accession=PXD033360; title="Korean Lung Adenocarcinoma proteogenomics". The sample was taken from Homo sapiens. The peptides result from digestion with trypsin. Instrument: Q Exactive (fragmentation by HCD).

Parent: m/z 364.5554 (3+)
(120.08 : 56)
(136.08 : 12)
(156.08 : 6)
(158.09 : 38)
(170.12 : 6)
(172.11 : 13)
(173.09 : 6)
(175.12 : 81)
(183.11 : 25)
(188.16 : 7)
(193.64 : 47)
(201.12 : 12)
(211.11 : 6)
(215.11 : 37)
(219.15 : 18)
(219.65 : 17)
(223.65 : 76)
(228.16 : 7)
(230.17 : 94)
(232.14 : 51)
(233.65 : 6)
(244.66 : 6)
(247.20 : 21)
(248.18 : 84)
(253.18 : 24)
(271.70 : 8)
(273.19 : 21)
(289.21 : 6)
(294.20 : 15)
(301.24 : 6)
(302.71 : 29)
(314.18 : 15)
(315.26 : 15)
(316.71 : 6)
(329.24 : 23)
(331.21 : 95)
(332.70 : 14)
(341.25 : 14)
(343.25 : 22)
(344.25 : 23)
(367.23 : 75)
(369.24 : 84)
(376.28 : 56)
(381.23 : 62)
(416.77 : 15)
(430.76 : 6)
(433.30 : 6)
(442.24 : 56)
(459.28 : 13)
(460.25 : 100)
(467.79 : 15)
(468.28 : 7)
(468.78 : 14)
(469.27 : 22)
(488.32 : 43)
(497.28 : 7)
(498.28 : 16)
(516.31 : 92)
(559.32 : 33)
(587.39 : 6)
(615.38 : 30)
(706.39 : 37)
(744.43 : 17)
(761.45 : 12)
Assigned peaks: 120.08 Imm-F, 158.09 y1-NH3, 175.12 y1, 193.64 b1^2+, 215.11 y2-NH3, 230.17 cleaved tag, 232.14 y2, 314.18 y3-NH3, 316.71 b3^2+, 331.21 y3, 381.23 b4^2+, 430.76 b5^2+, 442.24 y4-H2O, 459.28 b6^2+, 460.25 y4, 516.31 b2-NH3, 559.32 y5, 615.38 b3-NH3, 706.39 y6, 744.43 b4-NH3, 761.45 b4
Leading candidate: [TMT6plex]-RFVEVGR, 0.99
Calculated monoisotopic mass: 1090.6450 Da
Precursor mass error: -0.6 ppm
Bonds covered: 6 of 6
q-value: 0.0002
From protein: Large ribosomal subunit protein eL14 (RPL14, P50914)
Location: 5-11
Measured neutral mass: 1090.644 Da
Order not shown by the fragments: none